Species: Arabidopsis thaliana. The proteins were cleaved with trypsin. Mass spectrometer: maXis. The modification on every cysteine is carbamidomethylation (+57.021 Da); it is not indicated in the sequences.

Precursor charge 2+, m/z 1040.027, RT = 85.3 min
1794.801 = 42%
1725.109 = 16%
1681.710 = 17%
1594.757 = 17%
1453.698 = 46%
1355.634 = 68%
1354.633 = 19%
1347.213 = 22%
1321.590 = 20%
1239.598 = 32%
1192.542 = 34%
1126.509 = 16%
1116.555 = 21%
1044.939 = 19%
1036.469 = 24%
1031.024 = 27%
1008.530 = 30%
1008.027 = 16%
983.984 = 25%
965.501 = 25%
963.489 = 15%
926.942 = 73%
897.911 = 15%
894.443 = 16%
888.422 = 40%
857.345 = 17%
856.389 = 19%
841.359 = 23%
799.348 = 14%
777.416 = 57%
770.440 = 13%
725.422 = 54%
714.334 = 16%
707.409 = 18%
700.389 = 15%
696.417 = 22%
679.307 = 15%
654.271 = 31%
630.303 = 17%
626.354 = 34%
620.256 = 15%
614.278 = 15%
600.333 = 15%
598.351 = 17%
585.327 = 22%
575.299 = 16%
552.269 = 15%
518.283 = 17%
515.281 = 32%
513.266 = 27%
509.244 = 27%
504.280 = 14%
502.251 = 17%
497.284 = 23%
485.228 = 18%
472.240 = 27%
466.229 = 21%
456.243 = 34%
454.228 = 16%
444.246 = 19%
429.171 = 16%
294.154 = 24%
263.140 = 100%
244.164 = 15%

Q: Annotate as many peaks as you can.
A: 294.15 is y2 +M[Oxidation]K, 777.42 is y7, 963.49 is y8 +W, 1239.60 is y10 +EF, 1354.63 is y11 +D, 1453.70 is y12 +V, 926.94 is y17^2, 456.24 is b5, 513.27 is b6 +G, 626.35 is b7 +L, 725.42 is b8 +V, 1116.56 is b11 +DEF, 444.25 is y4-CH4SO, 707.41 is b8-H2O, 598.35 is a7, 1008.03 is prec-CH4SO^2, 1031.02 is prec-H2O^2, 1008.53 is prec-CH4SO^2+i

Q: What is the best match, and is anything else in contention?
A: {"ILGGN[Deamidated]GLVDEFWGLVDVM[Oxidation]K": "95%"}

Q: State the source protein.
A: Small ribosomal subunit protein mS81 (rPPR8) (At5g15980, Q8LPF1), residues 159 to 177 (shared; other genes: 4).

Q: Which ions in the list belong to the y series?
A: y2, y7, y8, y10, y11, y12 and y17.

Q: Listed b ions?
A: b5, b6, b7, b8 and b11.